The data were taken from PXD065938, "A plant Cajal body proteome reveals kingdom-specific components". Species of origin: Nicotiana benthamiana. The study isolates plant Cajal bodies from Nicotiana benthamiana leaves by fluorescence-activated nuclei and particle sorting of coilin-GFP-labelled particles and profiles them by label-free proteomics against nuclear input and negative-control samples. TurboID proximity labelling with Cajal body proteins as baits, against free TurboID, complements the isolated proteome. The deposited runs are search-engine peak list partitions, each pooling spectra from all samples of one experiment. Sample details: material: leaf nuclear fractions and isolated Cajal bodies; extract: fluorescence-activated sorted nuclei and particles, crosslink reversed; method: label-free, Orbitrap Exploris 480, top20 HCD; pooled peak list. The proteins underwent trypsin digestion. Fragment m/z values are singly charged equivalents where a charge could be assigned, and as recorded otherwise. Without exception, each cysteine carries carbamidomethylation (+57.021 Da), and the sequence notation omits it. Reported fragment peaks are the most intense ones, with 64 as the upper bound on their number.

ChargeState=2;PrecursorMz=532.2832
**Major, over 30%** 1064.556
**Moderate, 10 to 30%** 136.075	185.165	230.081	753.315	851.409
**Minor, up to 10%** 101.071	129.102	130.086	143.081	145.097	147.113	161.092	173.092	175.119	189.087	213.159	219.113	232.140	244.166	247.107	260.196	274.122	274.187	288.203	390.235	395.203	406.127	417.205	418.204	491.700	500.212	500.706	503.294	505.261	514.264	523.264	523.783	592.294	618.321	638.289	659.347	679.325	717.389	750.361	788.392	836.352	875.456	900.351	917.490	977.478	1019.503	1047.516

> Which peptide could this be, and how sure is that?
VITASSDGSVK
Reliability: 0.99

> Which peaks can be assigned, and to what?
147.113 → y1
390.235 → y4
505.261 → y5
592.294 → y6
679.325 → y7
750.361 → y8
851.409 → y9
213.159 → b2
129.102 → y1-H2O
130.086 → y1-NH3
417.205 → y9-H2O 2+
185.165 → a2

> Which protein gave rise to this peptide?
WD40 repeat-containing protein SMU1 (LOC104240642, A0A1U7XSA1, Nicotiana sylvestris), residues 366 to 376 (shared; other genes: 4).

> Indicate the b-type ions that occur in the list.
b2.